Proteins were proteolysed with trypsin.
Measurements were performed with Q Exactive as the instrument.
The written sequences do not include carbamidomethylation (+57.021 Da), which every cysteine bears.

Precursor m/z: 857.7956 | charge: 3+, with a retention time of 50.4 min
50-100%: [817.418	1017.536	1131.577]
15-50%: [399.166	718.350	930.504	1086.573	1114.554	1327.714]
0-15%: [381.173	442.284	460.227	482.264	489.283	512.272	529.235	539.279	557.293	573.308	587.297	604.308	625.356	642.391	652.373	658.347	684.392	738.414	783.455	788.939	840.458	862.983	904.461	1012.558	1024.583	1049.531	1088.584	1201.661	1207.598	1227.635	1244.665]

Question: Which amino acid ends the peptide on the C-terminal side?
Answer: R, arginine.

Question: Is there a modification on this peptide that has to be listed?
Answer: No reportable modification.

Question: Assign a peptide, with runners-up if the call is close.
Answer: VGELTGLLTSDLGALNSIVNDNISR
Assignment confidence: 0.99

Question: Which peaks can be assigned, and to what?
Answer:
489.283  y(4)
604.308  y(5)
718.350  y(6)
817.418  y(7)
930.504  y(8)
1017.536  y(9)
1131.577  y(10)
1244.665  y(11)
557.293  b(6)
1086.573  b(11)
1327.714  b(14)
1114.554  y(10)-NH3
1227.635  y(11)-NH3
482.264  b(5)-H2O
539.279  b(6)-H2O
652.373  b(7)-H2O

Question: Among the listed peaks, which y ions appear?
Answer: y4, y5, y6, y7, y8, y9, y10 and y11.

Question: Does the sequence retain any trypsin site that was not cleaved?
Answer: Missed cleavages: none.

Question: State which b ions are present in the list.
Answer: b6, b11 and b14.

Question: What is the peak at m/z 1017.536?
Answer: The peak at m/z 1017.536 comes from y(9), that is, the last 9 residues (SIVNDNISR), charge 1+.